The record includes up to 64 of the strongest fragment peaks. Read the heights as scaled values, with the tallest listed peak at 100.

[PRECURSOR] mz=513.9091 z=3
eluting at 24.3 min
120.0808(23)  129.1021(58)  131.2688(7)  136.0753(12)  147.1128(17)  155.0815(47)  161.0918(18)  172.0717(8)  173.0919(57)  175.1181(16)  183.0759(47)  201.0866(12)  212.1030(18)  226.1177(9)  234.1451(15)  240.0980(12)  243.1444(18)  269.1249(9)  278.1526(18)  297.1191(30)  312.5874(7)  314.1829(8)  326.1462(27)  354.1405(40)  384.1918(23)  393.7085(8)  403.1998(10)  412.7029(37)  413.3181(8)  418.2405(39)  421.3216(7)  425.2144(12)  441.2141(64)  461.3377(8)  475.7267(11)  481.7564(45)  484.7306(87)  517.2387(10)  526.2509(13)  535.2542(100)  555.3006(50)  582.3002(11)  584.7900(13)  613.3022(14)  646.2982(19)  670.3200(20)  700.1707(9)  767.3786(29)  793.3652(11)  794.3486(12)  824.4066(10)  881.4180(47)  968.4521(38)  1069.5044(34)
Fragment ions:
- 155.0815: int(GP)
- 172.0717: int(GGG)
- 173.0919: a2
- 175.1181: y1
- 183.0759: b2-H2O
- 201.0866: b2
- 212.1030: int(GGP)
- 240.0980: b3-H2O
- 278.1526: y5^2
- 297.1191: b4-H2O
- 354.1405: b5-H2O
- 384.1918: y7^2
- 412.7029: y8^2
- 418.2405: y4
- 441.2141: y9^2
- 475.7267: y10-H2O^2
- 484.7306: y10^2
- 526.2509: y11-H2O^2
- 535.2542: y11^2
- 555.3006: y5
- 584.7900: y12^2
- 613.3022: y13^2
- 670.3200: y6
- 767.3786: y7
- 824.4066: y8
- 881.4180: y9
- 968.4521: y10
- 1069.5044: y11
Assignment: EAGGGVTSGGPDHGSVR, very strong
Calculated monoisotopic mass: 1538.7073 Da
Error: -1.2 ppm
Order not shown by the fragments: E1-A2, G14-V16

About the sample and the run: The origin of the sample is Marchantia polymorpha. The digest was prepared with trypsin. The measurements used Orbitrap Exploris 480 as the mass spectrometer and HCD for fragmentation.